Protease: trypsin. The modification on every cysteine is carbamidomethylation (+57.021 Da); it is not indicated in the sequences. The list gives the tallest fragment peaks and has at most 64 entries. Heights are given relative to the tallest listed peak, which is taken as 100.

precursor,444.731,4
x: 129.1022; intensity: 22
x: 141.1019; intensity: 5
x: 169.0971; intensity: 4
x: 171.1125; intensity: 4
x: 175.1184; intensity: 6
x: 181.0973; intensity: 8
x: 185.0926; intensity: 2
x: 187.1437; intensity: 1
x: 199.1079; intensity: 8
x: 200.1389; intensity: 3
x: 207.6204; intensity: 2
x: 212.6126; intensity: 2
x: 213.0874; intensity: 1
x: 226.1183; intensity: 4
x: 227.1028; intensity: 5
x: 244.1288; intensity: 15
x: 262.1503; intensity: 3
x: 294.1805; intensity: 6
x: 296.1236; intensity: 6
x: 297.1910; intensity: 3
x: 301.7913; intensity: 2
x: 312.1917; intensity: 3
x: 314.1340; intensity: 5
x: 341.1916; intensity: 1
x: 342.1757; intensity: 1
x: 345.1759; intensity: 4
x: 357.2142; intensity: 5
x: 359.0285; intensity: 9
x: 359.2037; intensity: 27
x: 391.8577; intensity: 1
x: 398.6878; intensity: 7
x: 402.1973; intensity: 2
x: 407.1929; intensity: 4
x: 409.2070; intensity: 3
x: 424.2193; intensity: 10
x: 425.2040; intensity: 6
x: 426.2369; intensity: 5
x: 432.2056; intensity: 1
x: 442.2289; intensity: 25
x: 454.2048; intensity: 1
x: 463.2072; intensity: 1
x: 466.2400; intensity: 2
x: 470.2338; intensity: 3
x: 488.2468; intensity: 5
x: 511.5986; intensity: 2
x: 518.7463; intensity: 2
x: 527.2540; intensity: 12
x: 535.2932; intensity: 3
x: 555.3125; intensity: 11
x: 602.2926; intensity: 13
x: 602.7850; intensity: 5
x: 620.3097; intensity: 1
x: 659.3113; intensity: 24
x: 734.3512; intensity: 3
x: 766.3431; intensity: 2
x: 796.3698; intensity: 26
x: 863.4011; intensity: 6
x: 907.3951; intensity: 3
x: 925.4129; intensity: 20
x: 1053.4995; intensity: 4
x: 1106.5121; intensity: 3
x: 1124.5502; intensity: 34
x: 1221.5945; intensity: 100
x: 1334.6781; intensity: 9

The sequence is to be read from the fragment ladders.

Neutral mass 1774.895 Da (precursor m/z 444.731, 4+).

For the y series, read from the C-terminus and start from water plus a proton (19.018):
y1 175.1184: +156.1006 = R
y2 262.1503: +87.0319 = S
y3 359.2037: +97.0534 = P
y4 488.2468: +129.0431 = E
y5 602.2926: +114.0458 = N
y6 659.3113: +57.0187 = G
y7 796.3698: +137.0585 = H
y8 925.4129: +129.0431 = E
y9 1053.4995: +128.0866 = K
y10 1124.5502: +71.0507 = A
y11 1221.5945: +97.0443 = P
y12 1334.6781: +113.0836 = L/I
Interval from the last y ion to the full peptide (MH+): 441.22 = residues left unassigned

In the b series, reading runs from the N-terminus and begins at a proton (1.007):
b2 244.1288: +243.1215 = perhaps D + K, or R + S (order unknown)
b4 442.2289: +198.1001 = perhaps P + T (order unknown)
b5 555.3125: +113.0836 = L/I

Putting the steps together: [243.1215 Da][198.1001 Da]LPAKEHGNEPSR. This is not a full sequence. Mass does not tell L from I, so L stands for either.

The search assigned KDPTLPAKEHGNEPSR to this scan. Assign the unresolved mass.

243.1215: KD, 243.122 by calculation
198.1001: PT, 198.100 by calculation
Total: 1774.896 Da calculated, 1774.895 Da from the precursor.

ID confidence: secure, 99%
Labelled peaks: int(PA-CO) at 141.1019 | int(PA) at 169.0971 | int(PT-CO) at 171.1125 | y1+ at 175.1184 | int(PT-H2O) at 181.0973 | int(PS) at 185.0926 | int(PT) at 199.1079 | int(AK) at 200.1389 | b4-H2O++ at 212.6126 | int(DP) at 213.0874 | b2-H2O+ at 226.1183 | b2-NH3+ at 227.1028 | b2+ at 244.1288 | y2+ at 262.1503 | int(PTL-H2O) at 294.1805 | int(DPT-H2O) at 296.1236 | int(PAK) at 297.1910 | int(PTL) at 312.1917 | int(DPT) at 314.1340 | y3-H2O+ at 341.1916 | y3-NH3+ at 342.1757 | y3+ at 359.2037 | y7++ at 398.6878 | b4-H2O+ at 424.2193 | b4-NH3+ at 425.2040 | int(PAKE) at 426.2369 | b4+ at 442.2289 | y8-H2O++ at 454.2048 | y8++ at 463.2072 | int(AKEH) at 466.2400 | y4-H2O+ at 470.2338 | y4+ at 488.2468 | y14+++ at 511.5986 | y9-NH3++ at 518.7463 | y9++ at 527.2540 | b5+ at 555.3125 | y5+ at 602.2926 | y11-NH3++ at 602.7850 | int(PAKEHG) at 620.3097 | y6+ at 659.3113 | y7+ at 796.3698 | y8-H2O+ at 907.3951 | y8+ at 925.4129 | y9+ at 1053.4995 | y10+ at 1124.5502 | y11+ at 1221.5945 | y12+ at 1334.6781